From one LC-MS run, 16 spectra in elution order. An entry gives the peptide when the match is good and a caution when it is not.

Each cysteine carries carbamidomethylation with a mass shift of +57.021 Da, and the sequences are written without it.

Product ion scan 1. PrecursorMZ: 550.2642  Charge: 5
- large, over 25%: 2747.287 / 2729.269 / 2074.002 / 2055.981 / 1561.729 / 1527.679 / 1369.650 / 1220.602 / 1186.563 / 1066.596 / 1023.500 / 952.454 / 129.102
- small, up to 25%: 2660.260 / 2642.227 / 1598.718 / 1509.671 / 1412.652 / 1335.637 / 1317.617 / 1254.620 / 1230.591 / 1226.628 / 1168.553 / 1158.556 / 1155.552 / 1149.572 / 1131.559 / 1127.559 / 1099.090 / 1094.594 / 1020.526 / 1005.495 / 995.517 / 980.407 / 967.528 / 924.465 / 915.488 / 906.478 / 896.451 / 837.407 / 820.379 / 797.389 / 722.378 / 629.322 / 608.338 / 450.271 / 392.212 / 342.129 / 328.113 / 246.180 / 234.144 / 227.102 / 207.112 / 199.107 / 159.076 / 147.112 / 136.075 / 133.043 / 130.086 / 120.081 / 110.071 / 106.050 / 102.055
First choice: EERLTWHAYPEDAENKEKESAKS (0.99)
Matched intensity: 55%
Backbone bonds with an ion: 12 of 22
Source protein: Chromobox protein homolog 5 (Cbx5, Q61686)
Species: Mus musculus
Assigned peaks: precursor 2747.287, b9 1186.563, b8 1023.500, y11 1220.602, b12 1527.679, b7 952.454, y14 1561.729, y12 1335.637, y9 1020.526, b9-H2O 1168.553, a7 924.465, b11 1412.652, imm(Y) 136.075, b8-H2O 1005.495, y10 1149.572, y10-H2O 1131.559, a1 102.055, internal PED 342.129, imm(H) 110.071, y8 906.478, b22 2642.227, y1 106.050, b13 1598.718, y2 234.144, b12-H2O 1509.671, internal PE 227.102, y4 392.212, y12-H2O 1317.617, b5 629.322, internal SA 159.076, b6-H2O 797.389, internal PE-CO 199.107

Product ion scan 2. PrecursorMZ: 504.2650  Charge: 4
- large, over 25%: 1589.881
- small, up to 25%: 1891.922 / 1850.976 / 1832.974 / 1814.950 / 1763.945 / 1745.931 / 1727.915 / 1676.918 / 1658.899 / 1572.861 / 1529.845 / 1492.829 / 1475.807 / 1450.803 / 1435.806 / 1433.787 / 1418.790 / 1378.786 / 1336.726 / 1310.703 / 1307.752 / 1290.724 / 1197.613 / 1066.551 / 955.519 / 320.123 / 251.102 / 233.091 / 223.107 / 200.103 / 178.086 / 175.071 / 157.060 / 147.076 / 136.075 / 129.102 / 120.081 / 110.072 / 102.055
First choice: YSSSPGGAYVTRSSAVRLR (0.90)
Matched intensity: 87%
Backbone bonds with an ion: 8 of 18
Source protein: Vimentin (Vim, P20152)
Species: Mus musculus
Assigned peaks: y15 1589.881, y14 1492.829, y16 1676.918, imm(Y) 136.075, y17 1763.945, y18 1850.976, y15-NH3 1572.861, y13 1435.806, a2 223.107, y14-NH3 1475.807, y16-H2O 1658.899, y17-H2O 1745.931, b2 251.102, y11 1307.752, y13-NH3 1418.790, internal SS-CO 147.076, y11-NH3 1290.724, b2-H2O 233.091, y18-H2O 1832.974, b3-H2O 320.123, y12 1378.786, internal SS 175.071, internal SS-H2O 157.060

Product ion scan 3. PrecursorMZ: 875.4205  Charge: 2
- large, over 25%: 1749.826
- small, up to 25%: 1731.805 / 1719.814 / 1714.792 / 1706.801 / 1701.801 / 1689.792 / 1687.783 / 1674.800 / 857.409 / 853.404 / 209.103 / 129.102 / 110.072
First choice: (ac)-STRSVSSSSYRRMFG (0.60)
Assigned peaks: precursor 1749.826, b14 1674.800

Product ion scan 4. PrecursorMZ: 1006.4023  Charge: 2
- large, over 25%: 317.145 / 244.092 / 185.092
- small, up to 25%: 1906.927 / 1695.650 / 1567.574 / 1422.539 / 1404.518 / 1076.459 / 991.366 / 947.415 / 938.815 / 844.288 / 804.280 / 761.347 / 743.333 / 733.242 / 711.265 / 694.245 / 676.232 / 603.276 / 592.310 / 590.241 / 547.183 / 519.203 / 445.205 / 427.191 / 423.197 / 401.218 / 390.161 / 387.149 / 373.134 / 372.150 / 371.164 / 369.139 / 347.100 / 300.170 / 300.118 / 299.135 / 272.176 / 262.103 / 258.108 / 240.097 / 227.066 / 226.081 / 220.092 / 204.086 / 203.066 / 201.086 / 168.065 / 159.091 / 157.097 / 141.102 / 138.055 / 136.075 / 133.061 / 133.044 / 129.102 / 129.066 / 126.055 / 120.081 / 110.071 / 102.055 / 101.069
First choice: LWTSDSAGEECDAAEGAEN (0.90)
Matched intensity: 37%
Backbone bonds with an ion: 11 of 18
Source protein: 14-3-3 protein theta (Ywhaq, P68254)
Species: Mus musculus
Assigned peaks: y2-H2O 244.092, y1 133.061, internal AGE 258.108, y2 262.103, y5 519.203, b2 300.170, internal AGEE 387.149, imm(E) 102.055, b9 947.415, y4 390.161, y6 590.241, imm(W) 159.091, b13 1422.539, b7 761.347, y4-NH3 373.134, b7-H2O 743.333, internal AGE-H2O 240.097, imm(C(cam)) 133.044, b3 401.218, b10 1076.459, a2 272.176, y4-H2O 372.150, b5 603.276, internal CDA 347.100

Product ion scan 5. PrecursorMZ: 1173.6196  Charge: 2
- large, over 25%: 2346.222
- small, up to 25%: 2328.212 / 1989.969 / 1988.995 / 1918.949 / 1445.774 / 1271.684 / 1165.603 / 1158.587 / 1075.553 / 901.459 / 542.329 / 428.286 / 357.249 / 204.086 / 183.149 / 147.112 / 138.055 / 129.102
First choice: ITRIFNSGADLSGITEENAPLK (0.90)
Matched intensity: 92%
Backbone bonds with an ion: 7 of 21
Source protein: Alpha-1-antitrypsin 1-5 (Serpina1e, Q00898)
Species: Mus musculus
Assigned peaks: precursor 2346.222, y3 357.249, b10 1075.553, b19 1989.969, y12 1271.684, y1-H2O 129.102, y1 147.112, y4 428.286, y5 542.329, y8 901.459, b18 1918.949, b14 1445.774, y11 1158.587

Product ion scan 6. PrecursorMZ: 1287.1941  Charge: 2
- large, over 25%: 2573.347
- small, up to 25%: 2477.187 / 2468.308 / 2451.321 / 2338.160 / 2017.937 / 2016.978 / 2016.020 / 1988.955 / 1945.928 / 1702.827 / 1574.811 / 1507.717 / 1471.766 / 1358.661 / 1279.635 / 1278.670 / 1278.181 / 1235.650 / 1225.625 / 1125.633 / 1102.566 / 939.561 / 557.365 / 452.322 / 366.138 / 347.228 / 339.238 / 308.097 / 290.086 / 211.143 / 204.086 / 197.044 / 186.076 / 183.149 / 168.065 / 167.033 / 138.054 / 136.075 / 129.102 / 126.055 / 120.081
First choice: ITRIFNNGADLSGITEENAPLKLS (0.60)
Assigned peaks: precursor 2573.347, b23 2468.308, b10 1102.566, y5 557.365, b23-NH3 2451.321, precursor-NH3^2 1278.670, b19 2016.978, b18 1945.928, y3 347.228, precursor-H2O^2 1278.181, imm(F) 120.081, b22-NH3 2338.160

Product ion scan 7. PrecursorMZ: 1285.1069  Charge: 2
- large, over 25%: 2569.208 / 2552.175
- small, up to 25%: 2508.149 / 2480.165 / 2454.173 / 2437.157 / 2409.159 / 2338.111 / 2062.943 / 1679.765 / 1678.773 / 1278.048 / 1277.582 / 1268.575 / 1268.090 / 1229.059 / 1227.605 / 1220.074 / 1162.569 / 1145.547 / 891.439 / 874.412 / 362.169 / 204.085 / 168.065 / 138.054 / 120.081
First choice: DVFIGSYYTVFDRDNNRVGFAN (0.90)
Matched intensity: 66%
Backbone bonds with an ion: 8 of 21
Source protein: Cathepsin D (Ctsd, P18242)
Species: Mus musculus
Assigned peaks: precursor 2569.208, y11 1277.582, y21 2454.173, b21 2437.157, y10 1162.569, y8 891.439, y21^2 1227.605, b10 1145.547, b14+i 1679.765, b3 362.169, imm(F) 120.081, y20-NH3 2338.111, b14 1678.773, a21 2409.159, y8-NH3 874.412, b17 2062.943

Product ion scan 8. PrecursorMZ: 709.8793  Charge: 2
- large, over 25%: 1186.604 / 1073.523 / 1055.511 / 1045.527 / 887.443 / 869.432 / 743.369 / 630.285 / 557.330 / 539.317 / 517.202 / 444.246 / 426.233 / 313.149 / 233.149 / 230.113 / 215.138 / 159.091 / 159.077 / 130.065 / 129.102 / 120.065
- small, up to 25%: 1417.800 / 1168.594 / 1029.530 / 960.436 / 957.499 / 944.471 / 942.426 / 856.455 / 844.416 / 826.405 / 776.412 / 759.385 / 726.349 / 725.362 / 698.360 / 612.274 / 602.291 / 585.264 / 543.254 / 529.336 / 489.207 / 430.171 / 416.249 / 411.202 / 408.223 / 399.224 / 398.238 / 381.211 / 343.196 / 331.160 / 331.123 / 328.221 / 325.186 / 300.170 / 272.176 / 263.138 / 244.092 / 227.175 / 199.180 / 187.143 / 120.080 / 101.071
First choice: TGATLISDQWLLT (0.99)
Matched intensity: 74%
Backbone bonds with an ion: 10 of 12
Source protein: Haptoglobin (Hp, Q61646)
Species: Mus musculus
Assigned peaks: b10 1073.523, imm(W) 159.091, y2 233.149, b5-H2O 426.233, b9 887.443, b10-H2O 1055.511, b5 444.246, y2-H2O 215.138, b6 557.330, internal SDQW 517.202, b6-H2O 539.317, b9-H2O 869.432, b4-H2O 313.149, b11 1186.604, a10 1045.527, b3 230.113, y1 120.065, b2 159.077, y7-H2O 844.416, b4 331.160, internal SDQ 331.123, b11-H2O 1168.594, internal LI-CO 199.180, y3-H2O 328.221, internal LI 227.175, a5 416.249, y8-H2O 957.499, internal WL 300.170, internal DQW 430.171, internal GATL 343.196, a6 529.336, b8 759.385, internal WL-CO 272.176, internal DQ 244.092, imm(Q) 101.071, internal DQWL 543.254

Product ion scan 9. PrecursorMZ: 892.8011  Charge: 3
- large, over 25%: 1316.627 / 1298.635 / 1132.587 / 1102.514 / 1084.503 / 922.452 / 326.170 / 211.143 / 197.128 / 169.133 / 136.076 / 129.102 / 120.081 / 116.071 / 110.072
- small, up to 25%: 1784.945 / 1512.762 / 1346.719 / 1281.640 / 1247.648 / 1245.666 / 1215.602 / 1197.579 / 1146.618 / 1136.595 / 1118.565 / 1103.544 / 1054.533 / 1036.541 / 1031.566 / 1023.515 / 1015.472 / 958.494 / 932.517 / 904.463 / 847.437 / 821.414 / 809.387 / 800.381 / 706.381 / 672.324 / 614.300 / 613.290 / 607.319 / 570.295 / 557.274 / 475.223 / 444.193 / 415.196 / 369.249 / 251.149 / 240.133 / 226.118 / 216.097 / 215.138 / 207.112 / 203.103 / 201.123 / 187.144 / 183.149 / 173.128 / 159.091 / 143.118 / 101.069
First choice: PVEPFTESQSLTLTDVENLHLPLP (0.99)
Matched intensity: 53%
Backbone bonds with an ion: 12 of 23
Source protein: Beta-casein (CSN2, P02666)
Species: Bos taurus
Assigned peaks: imm(F) 120.081, y1 116.071, b12-H2O 1298.635, b10-H2O 1084.503, b3 326.170, imm(H) 110.072, b12 1316.627, b2 197.128, a2 169.133, b10 1102.514, y2-H2O 211.143, internal LT 215.138, y11 1247.648, y10 1146.618, b11-H2O 1197.579, b7 800.381, internal SL 201.123, y20-H2O^2 1118.565, internal LT-CO 187.144, b14-H2O 1512.762, b5 570.295, b9 1015.472, y8 932.517, internal SQ 216.097, y23-NH3^2 1281.640, b11 1215.602, internal SL-CO 173.128, internal LH 251.149

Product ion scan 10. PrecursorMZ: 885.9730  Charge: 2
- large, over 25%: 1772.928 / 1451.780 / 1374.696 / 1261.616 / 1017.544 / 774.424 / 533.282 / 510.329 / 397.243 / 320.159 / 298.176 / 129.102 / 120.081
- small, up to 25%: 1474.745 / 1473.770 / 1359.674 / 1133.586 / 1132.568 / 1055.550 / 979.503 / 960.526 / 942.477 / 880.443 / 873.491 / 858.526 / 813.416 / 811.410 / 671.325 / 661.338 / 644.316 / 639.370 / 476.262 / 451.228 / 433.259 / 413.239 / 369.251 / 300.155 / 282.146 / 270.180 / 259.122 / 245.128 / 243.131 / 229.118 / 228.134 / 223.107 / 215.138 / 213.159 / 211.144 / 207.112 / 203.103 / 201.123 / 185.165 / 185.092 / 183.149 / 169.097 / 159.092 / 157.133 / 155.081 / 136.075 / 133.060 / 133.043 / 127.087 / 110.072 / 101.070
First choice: (ac)-AALVLEDGSVLQGRPFG (0.99)
Matched intensity: 72%
Backbone bonds with an ion: 14 of 16
Source protein: Multifunctional protein CAD (Cad, B2RQC6)
Species: Mus musculus
Assigned peaks: b3 298.176, b4 397.243, y13 1374.696, imm(F) 120.081, y7 774.424, y5 533.282, y10 1017.544, b14 1451.780, b5 510.329, y3 320.159, y12 1261.616, y11 1132.568, y6 661.338, a3 270.180, b2 185.092, y9 960.526, y8 873.491, b6 639.370, internal PF 245.128, b9-H2O 880.443, imm(Q) 101.070, y14 1473.770, b10-H2O 979.503, internal LE-CO 215.138, y6-NH3 644.316, y2 223.107, internal LV 213.159, a4 369.251, internal LE 243.131, y4 476.262, b8 811.410, internal LV-CO 185.165

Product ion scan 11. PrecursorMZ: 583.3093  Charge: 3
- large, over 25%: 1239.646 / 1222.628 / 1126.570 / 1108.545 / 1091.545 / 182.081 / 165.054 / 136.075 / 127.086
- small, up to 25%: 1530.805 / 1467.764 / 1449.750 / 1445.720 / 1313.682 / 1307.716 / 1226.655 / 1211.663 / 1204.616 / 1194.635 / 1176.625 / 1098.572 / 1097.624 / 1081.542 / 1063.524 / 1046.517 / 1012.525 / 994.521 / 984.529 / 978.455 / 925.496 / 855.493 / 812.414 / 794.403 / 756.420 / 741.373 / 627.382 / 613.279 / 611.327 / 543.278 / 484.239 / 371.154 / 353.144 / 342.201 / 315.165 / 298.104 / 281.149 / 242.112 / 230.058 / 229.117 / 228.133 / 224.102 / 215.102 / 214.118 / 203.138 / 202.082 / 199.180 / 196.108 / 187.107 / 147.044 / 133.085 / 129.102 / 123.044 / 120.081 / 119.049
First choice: LANGGLHYVTLDGRVY (0.40)
Assigned peaks: y1 182.081, imm(Y) 136.075, y10 1222.628, b9 925.496, b14 1467.764, y2 281.149, y10-H2O 1204.616, y13 1449.750, y9^2 543.278, internal GGL 228.133

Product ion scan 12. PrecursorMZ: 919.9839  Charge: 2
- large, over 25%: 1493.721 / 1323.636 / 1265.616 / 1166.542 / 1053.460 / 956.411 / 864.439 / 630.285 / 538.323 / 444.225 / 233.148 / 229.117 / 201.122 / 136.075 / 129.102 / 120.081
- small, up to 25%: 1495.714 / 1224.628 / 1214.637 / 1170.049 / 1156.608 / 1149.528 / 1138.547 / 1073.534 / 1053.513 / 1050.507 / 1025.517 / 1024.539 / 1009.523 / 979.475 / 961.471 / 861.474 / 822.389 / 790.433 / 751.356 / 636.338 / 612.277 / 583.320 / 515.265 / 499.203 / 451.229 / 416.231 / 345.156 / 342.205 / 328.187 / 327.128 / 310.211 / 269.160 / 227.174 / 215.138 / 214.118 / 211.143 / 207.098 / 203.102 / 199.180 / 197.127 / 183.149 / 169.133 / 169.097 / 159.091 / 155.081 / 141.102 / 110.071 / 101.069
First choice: GVGMVADPDNPLVLDILT (0.99)
Matched intensity: 56%
Backbone bonds with an ion: 11 of 17
Source protein: Dolichyl-diphosphooligosaccharide--protein glycosyltransferase 48 kDa subunit (Ddost, O54734)
Species: Mus musculus
Assigned peaks: b10 956.411, b12 1166.542, b13 1265.616, a2 129.102, b11 1053.460, b15 1493.721, b7 630.285, internal PLVLD 538.323, internal LD 229.117, y2 233.148, b5 444.225, internal LD-CO 201.122, y2-H2O 215.138, a12 1138.547, b4 345.156, internal VLD 328.187, b3 214.118, internal PL-CO 183.149, internal PL 211.143, b6 515.265, internal PDN 327.128, internal IL 227.174, b12-NH3 1149.528, a5 416.231, internal IL-CO 199.180, b7-H2O 612.277, internal PLV 310.211

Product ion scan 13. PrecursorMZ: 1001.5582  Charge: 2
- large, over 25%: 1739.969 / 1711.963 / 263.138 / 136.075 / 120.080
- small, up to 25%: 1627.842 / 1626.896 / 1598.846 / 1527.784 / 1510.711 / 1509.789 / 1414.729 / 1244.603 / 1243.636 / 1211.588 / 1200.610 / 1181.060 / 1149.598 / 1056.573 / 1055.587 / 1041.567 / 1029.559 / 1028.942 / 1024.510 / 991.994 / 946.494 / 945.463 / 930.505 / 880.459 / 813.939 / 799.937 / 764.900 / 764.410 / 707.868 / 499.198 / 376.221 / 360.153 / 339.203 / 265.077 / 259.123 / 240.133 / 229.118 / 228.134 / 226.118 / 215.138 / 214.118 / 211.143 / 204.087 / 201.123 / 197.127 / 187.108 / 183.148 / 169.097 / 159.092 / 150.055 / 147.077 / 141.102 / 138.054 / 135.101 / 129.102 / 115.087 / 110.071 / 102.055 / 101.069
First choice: VNGLDVTSLRPFDLVIPF (0.90)
Matched intensity: 54%
Backbone bonds with an ion: 6 of 17
Source protein: Filamin-A (Flna, Q8BTM8)
Species: Mus musculus
Assigned peaks: y2 263.138, b16 1739.969, a16 1711.963, imm(F) 120.080, b15 1626.896, b13 1414.729, b14^2 764.410, b13^2 707.868, b10 1055.587, b14-H2O 1509.789, y3 376.221, internal IP 211.143, internal IP-CO 183.148, b2 214.118, internal PFD 360.153, internal VT 201.123, internal LD 229.118, b15^2 813.939

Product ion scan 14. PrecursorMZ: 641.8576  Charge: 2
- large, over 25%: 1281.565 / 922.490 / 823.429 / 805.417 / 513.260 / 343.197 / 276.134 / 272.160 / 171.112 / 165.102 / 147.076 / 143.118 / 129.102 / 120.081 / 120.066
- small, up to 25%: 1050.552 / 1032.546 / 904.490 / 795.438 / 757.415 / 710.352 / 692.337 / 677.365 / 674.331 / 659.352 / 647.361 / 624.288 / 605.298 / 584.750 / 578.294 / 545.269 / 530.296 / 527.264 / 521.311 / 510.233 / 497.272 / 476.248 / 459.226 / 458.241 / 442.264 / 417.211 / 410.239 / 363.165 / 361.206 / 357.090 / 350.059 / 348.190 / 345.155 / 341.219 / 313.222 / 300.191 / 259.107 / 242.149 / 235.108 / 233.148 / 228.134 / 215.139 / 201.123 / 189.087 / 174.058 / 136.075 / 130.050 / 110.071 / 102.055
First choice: FQSFLSLVAGLT (0.99)
Matched intensity: 65%
Backbone bonds with an ion: 8 of 11
Source protein: Protein S100-A10 (S100a10, P08207)
Species: Mus musculus
Assigned peaks: imm(F) 120.081, b8 922.490, b2 276.134, b7-H2O 805.417, b7 823.429, y1 120.066, y3-H2O 272.160, internal VA-CO 143.118, y4-H2O 343.197, internal VA 171.112, y2 233.148, internal AGL 242.149, y2-H2O 215.139, b6-H2O 692.337, y1-H2O 102.055, b10 1050.552, b3 363.165, internal VAG 228.134, b3-H2O 345.155, b2-NH3 259.107, internal LS 201.123, b10-H2O 1032.546, b6 710.352, internal SF 235.108, internal LVAG 341.219, y5-H2O 442.264, b8-H2O 904.490, internal SFL 348.190, internal QSFL 476.248, b5-H2O 605.298, a7 795.438, y4 361.206, internal SLV 300.191, b4 510.233

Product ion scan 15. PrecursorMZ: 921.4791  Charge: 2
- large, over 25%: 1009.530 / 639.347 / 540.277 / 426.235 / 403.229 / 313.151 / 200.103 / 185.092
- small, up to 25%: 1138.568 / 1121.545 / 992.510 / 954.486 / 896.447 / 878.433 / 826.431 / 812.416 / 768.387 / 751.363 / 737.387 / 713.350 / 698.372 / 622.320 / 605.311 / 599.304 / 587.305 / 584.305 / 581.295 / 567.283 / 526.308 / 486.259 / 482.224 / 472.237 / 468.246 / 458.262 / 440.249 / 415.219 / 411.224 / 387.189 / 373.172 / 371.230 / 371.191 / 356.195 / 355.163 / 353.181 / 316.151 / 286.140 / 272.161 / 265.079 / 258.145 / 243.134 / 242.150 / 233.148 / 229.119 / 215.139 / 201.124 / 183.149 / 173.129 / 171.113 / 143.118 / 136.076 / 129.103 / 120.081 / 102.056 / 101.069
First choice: (ac)-AAQLNVEQLEVSLDGLT (0.99)
Matched intensity: 76%
Backbone bonds with an ion: 11 of 16
Source protein: Golgi resident protein GCP60 (Acbd3, Q8BMP6)
Species: Mus musculus
Assigned peaks: b6 639.347, b3 313.151, b4 426.235, internal AQ 200.103, b9 1009.530, b2 185.092, b5 540.277, internal LDG 286.140, b7 768.387, b10 1138.568, internal SLDG 373.172, internal SL 201.124, internal EVS 316.151, y6-H2O 587.305, y3-H2O 272.161, internal SL-CO 173.129, internal GL 171.113, b9-NH3 992.510, internal GL-CO 143.118, y4-H2O 387.189, imm(Q) 101.069, b8 896.447, y2 233.148, internal EQL 371.191, internal QLN 356.195, b8-H2O 878.433, y2-H2O 215.139, internal VE 229.119, internal QL 242.150, internal LE 243.134, y6 605.311, b6-NH3 622.320, b7-NH3 751.363, y1-H2O 102.056, b10-NH3 1121.545, internal VSLD 415.219, internal EQL-H2O 353.181

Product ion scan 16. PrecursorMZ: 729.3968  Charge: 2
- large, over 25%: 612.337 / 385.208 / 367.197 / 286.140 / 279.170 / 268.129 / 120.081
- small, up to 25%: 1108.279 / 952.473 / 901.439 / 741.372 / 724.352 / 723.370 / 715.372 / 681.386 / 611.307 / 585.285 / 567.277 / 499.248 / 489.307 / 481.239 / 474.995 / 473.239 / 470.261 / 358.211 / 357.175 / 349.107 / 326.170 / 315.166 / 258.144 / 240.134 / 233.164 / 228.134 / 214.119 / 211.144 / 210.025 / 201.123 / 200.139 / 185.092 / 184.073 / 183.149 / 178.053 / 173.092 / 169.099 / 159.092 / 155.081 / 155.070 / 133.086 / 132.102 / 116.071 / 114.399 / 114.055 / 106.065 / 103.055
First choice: (ac)-AATVNLELDPIFL (0.99)
Matched intensity: 87%
Backbone bonds with an ion: 10 of 12
Source protein: Integrator complex subunit 12 (Ints12, Q9D168)
Species: Mus musculus
Assigned peaks: imm(F) 120.081, y2 279.170, b4-H2O 367.197, b3-H2O 268.129, b6 612.337, b4 385.208, b3 286.140, internal PI-CO 183.149, b2 185.092, b5 499.248, y4 489.307, internal PI 211.144, b7 741.372, internal NL 228.134, internal TVN 315.166, b5-H2O 481.239, b7-NH3 724.352, b7-H2O 723.370, internal PIF 358.211, internal NLE 357.175, a3 258.144, internal LDP 326.170, y1 132.102, internal AT-H2O 155.081, internal DPIF 473.239, internal NL-CO 200.139, internal NLEL 470.261, internal TV 201.123, internal VN 214.119, internal AT 173.092, b1 114.055

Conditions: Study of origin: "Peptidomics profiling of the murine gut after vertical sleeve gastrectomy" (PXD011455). Sample from Mus musculus. The study asks whether raised plasma GLP-1 and PYY after bariatric surgery come from changes in gut hormone production. Peptides were profiled in stomach, intestinal regions and pancreas of mice after vertical sleeve gastrectomy or sham surgery. Sample conditions: extract: 80% acetonitrile supernatant, HLB solid phase extraction, reduced and alkylated peptides. Measurement was carried out with no protease digestion. MS instrument: Q Exactive.